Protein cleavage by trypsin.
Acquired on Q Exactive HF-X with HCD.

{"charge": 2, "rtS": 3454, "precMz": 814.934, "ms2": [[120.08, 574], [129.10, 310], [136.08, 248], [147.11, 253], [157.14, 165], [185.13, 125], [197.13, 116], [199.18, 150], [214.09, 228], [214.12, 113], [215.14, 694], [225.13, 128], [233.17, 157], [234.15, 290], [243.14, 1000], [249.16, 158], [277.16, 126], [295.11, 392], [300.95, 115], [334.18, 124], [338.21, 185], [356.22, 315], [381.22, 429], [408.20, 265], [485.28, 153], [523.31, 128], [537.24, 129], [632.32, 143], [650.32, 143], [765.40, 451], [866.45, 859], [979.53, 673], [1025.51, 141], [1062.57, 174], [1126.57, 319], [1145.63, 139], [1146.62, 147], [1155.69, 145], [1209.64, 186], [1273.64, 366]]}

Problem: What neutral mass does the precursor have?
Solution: Multiplying (m/z − 1.00728) by 2 gives a neutral mass of 1627.853 Da.

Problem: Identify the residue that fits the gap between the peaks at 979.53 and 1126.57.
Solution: The gap equals 147.04 and corresponds to methionine (M) with oxidation, which has a residue mass of 147.04.

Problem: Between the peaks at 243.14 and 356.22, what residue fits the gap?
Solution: Observed difference: 113.08. Matching residue: leucine or isoleucine (L/I). Residue mass: 113.08.

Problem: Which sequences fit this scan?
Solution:
1. EIIFM[Oxidation]ITGNNVFSK, probability 0.99

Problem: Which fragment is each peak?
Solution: y1 at 147.11, y2 at 234.15, y3 at 381.22, y7 at 765.40, y8 at 866.45, y9 at 979.53, y10 at 1126.57, y11 at 1273.64, b2 at 243.14, b3 at 356.22, y1-H2O at 129.10, y10-CH4SO at 1062.57, y11-CH4SO at 1209.64, b2-H2O at 225.13, b3-H2O at 338.21, b4-H2O at 485.28, b5-H2O at 632.32, a2 at 215.14, int(NV) at 214.12, int(FM[Oxidation]) at 295.11, int(VFS) at 334.18, int(IFM[Oxidation]) at 408.20, imm(F) at 120.08